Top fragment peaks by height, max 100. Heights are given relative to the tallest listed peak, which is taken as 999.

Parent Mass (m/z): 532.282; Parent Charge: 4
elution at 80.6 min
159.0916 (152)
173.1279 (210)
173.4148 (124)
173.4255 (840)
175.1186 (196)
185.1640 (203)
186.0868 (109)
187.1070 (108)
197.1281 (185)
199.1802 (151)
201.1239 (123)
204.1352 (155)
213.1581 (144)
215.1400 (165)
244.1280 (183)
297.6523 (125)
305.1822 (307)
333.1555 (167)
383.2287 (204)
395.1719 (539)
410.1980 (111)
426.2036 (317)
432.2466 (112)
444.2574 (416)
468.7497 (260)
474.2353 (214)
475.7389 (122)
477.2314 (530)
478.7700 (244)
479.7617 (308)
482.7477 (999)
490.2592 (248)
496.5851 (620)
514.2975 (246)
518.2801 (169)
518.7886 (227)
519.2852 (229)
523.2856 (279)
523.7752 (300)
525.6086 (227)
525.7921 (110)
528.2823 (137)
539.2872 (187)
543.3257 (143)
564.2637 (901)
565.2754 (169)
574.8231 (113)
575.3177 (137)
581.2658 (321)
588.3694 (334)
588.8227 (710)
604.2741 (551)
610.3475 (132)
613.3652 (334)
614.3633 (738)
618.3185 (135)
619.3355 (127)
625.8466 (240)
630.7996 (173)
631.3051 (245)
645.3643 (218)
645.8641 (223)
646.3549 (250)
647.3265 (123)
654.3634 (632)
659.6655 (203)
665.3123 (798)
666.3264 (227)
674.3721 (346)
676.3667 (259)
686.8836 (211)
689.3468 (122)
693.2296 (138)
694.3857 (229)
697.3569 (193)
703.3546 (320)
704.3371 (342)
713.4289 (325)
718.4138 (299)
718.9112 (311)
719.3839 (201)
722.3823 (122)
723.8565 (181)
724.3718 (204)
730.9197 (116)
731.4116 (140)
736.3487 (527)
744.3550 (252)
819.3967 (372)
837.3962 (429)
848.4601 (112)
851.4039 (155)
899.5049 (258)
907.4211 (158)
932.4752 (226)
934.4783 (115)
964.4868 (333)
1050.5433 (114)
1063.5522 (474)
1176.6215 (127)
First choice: KNHVDQEIVILTATSGDTGK (firm, 99%)
Modifications: none; Chemical formula: C90H152N26O33; Monoisotopic mass: 2125.1015 Da; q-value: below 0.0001; Source protein: Threonine synthase (thrC, C0CU22); Residues: 129-148; Neutral mass: 2125.099 Da; Residues the ladder does not order: K1-D5, Q6-E7, G16-D17, G19-K20
Explained peaks: 187.1070 is y2-NH3, 204.1352 is y2, 297.6523 is b5++, 305.1822 is y3, 333.1555 is y7++, 410.1980 is y9-H2O++, 426.2036 is b7++, 474.2353 is b8-NH3++, 475.7389 is y10++, 477.2314 is y5, 482.7477 is b8++, 523.2856 is y11-H2O++, 564.2637 is y6, 588.8227 is b10++, 645.3643 is b11++, 645.8641 is b11++ isotope, 665.3123 is y7, 686.8836 is b12-H2O++, 731.4116 is b13++, 736.3487 is y8, 837.3962 is y9, 851.4039 is b7, 932.4752 is y10-H2O, 964.4868 is b8, 1063.5522 is b9

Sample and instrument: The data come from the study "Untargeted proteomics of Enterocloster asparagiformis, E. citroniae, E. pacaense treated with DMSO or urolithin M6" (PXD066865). Conditions of this sample: material: cell lysate; treatment: vehicle (DMSO); time: 4 h. enzyme=trypsin. Run on Orbitrap Fusion.